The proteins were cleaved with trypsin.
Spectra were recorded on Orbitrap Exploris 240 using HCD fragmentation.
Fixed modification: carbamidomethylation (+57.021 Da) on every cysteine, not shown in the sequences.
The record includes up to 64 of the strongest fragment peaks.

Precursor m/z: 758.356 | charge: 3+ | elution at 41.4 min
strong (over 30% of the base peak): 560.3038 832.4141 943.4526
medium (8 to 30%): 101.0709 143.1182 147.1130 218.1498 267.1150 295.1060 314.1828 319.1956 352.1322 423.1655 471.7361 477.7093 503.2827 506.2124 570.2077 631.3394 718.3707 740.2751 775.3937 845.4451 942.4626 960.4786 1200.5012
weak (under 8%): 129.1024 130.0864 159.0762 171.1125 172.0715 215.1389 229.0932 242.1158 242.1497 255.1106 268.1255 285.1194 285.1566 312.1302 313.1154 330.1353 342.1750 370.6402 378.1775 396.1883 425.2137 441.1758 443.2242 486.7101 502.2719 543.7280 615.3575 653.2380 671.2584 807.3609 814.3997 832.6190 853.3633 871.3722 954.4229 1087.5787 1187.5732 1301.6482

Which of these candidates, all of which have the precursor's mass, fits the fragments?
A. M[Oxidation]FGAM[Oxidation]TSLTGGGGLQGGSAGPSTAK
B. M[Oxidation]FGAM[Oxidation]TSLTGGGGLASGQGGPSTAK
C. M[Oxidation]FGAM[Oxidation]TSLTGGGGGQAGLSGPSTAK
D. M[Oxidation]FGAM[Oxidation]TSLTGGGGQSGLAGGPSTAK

Candidate A: M[Oxidation]FGAM[Oxidation]TSLTGGGGLQGGSAGPSTAK.

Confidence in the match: 0.99
Marked peaks:
| m/z | ion |
|---|---|
| 101.0709 | imm Q |
| 129.1024 | y1-H2O+ |
| 130.0864 | y1-NH3+ |
| 143.1182 | int GL-CO |
| 147.1130 | y1+ |
| 159.0762 | int TG |
| 171.1125 | int GL |
| 172.0715 | int GGG |
| 215.1389 | int LT |
| 218.1498 | y2+ |
| 229.0932 | int GGGG |
| 242.1497 | int LQ |
| 267.1150 | a2+ |
| 285.1566 | int GGGL |
| 295.1060 | b2+ |
| 319.1956 | y3+ |
| 352.1322 | b3+ |
| 423.1655 | b4+ |
| 471.7361 | y11-H2O++ |
| 503.2827 | y5+ |
| 560.3038 | y6+ |
| 570.2077 | b5+ |
| 631.3394 | y7+ |
| 653.2380 | b6-H2O+ |
| 671.2584 | b6+ |
| 718.3707 | y8+ |
| 740.2751 | b7-H2O+ |
| 775.3937 | y9+ |
| 814.3997 | y10-H2O+ |
| 832.4141 | y10+ |
| 853.3633 | b8-H2O+ |
| 871.3722 | b8+ |
| 942.4626 | y11-H2O+ |
| 943.4526 | y11-NH3+ |
| 960.4786 | y11+ |
| 1200.5012 | b13+ |
| 1301.6482 | y16+ |